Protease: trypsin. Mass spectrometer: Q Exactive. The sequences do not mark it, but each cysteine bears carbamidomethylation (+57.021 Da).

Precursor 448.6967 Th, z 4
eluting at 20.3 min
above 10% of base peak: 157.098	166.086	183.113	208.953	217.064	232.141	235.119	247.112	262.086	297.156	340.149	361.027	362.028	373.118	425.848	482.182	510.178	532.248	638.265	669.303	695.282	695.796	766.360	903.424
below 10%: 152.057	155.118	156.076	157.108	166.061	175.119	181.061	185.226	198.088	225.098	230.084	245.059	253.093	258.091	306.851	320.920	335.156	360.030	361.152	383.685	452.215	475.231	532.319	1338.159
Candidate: GVVM(+15.99)NPCDHPHGGGEGR
Match confidence: very high, 99%
Theoretical neutral mass: 1790.7577 Da; Precursor error: +0.0 ppm; Matched intensity: 62%; Cleavages seen: 11 of 16; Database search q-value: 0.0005; Observed mass: 1790.758 Da; Order taken from the database: G1-V2, V3-M4, P6-C7, G13-E15
Explained peaks:
m/z 766.360: y8
m/z 532.248: y6
m/z 638.265: y12(2+)
m/z 157.098: b2
m/z 232.141: y2
m/z 247.112: VM(+15.99) internal
m/z 669.303: y7
m/z 262.086: M(+15.99)N internal
m/z 235.119: HP internal
m/z 510.178: PCDH internal
m/z 903.424: y9
m/z 425.848: y12(3+)
m/z 373.118: PCD internal
m/z 340.149: y10(3+)
m/z 695.282: y13(2+)
m/z 475.231: y5
m/z 383.685: y8(2+)
m/z 253.093: DH internal
m/z 335.156: y7(2+)
m/z 361.152: VM(+15.99)N internal
m/z 452.215: y9(2+)
m/z 258.091: PC internal
m/z 225.098: DH-CO internal
m/z 175.119: y1
m/z 157.108: y1-H2O